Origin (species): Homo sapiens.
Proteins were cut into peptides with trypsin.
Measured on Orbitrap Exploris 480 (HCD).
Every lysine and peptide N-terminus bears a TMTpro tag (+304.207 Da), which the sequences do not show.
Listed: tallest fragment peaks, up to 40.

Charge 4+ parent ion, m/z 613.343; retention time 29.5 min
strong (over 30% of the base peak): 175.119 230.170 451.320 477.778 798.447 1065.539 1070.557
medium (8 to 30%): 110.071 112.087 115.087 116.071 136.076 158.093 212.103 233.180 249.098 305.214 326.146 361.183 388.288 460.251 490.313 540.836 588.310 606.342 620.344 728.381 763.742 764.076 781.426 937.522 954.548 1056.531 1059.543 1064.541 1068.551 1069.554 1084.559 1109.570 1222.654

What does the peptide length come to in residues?
The peptide has 16 residues.

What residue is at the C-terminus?
Arginine (R).

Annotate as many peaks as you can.
175.12 is y1, 361.18 is y3, 460.25 is y4, 588.31 is y5, 798.45 is y7, 954.55 is y8, 477.78 is y8++, 620.34 is y11++, 728.38 is y13++, 606.34 is b5++, 158.09 is y1-NH3, 781.43 is y7-NH3, 937.52 is y8-NH3, 1109.57 is y10-NH3, 1222.65 is y11-NH3, 112.09 is immonium R-NH3, 305.21 is intact tag

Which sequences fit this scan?
EKESELGDRPLQVGER [very high]

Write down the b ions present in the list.
b5.